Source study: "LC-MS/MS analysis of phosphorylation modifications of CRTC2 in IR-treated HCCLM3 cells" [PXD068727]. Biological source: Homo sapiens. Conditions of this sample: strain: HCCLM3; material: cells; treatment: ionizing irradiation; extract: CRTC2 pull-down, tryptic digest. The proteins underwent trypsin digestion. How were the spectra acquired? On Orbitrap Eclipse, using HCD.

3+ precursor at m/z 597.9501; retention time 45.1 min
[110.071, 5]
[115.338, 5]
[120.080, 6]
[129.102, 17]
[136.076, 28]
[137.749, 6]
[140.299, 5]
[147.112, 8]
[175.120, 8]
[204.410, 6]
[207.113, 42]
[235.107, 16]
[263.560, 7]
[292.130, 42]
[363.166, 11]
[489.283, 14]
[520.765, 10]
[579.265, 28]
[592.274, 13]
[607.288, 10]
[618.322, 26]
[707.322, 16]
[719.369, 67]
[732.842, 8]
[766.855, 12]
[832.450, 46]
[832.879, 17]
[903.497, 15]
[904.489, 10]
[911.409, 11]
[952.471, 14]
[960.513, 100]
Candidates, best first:
* KMGLGHEQGFGAPC[Cysteinyl]LK: 40%
Neutral mass: 1790.828 Da
Ions assigned:
[110.071, 5] "immonium H"
[115.338, 5] "n/a"
[120.080, 6] "immonium F"
[129.102, 17] "y1-18"
[136.076, 28] "n/a"
[137.749, 6] "n/a"
[140.299, 5] "n/a"
[147.112, 8] "y1"
[175.120, 8] "n/a"
[204.410, 6] "n/a"
[207.113, 42] "b4-17^2"
[235.107, 16] "n/a"
[263.560, 7] "n/a"
[292.130, 42] "n/a"
[363.166, 11] "n/a"
[489.283, 14] "n/a"
[520.765, 10] "n/a"
[579.265, 28] "y4"
[592.274, 13] "parent-17^3"
[607.288, 10] "b12^2"
[618.322, 26] "n/a"
[707.322, 16] "y6"
[719.369, 67] "n/a"
[732.842, 8] "n/a"
[766.855, 12] "y14^2"
[832.450, 46] "n/a"
[832.879, 17] "n/a"
[903.497, 15] "n/a"
[904.489, 10] "n/a"
[911.409, 11] "y8"
[952.471, 14] "n/a"
[960.513, 100] "n/a"